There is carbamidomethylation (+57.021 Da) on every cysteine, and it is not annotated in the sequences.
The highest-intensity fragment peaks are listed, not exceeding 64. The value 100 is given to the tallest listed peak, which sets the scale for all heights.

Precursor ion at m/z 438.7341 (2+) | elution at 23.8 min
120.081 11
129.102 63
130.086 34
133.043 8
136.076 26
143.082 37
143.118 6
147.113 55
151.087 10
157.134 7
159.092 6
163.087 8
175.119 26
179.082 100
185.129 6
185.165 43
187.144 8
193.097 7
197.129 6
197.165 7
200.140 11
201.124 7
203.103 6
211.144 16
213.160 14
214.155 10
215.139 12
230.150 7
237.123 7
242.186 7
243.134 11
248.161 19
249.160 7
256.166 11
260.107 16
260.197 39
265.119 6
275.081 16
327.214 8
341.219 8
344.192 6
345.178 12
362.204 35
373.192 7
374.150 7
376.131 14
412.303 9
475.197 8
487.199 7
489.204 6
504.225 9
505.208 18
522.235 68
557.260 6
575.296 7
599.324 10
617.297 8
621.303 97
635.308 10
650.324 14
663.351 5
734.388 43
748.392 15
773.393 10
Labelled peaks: 147.113 -> y1; 248.161 -> y2; 362.204 -> y3; 522.235 -> y4; 621.303 -> y5; 734.388 -> y6; 143.082 -> b1; 256.166 -> b2; 129.102 -> y1-H2O; 130.086 -> y1-NH3; 230.150 -> y2-H2O; 344.192 -> y3-H2O; 345.178 -> y3-NH3; 504.225 -> y4-H2O; 505.208 -> y4-NH3; 373.192 -> internal IVC; 374.150 -> internal VCN; 376.131 -> internal CNT; 475.197 -> internal VCNT; 133.043 -> immonium C(cam)
Proposed sequence: (carb)-VIVCNTK, 99%
Mods: carbamylation on the N-terminus; Theoretical neutral mass: 875.4535 Da; Precursor error: +0.2 ppm; Backbone bonds with an ion: 6 of 6; Protein: Galectin-3 (LGALS3, P17931); Position in protein: 170-176; Neutral mass: 875.454 Da; Order not shown by the fragments: none

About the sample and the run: Source species: Homo sapiens. The enzyme used for digestion was trypsin. Spectra were acquired by HCD fragmentation.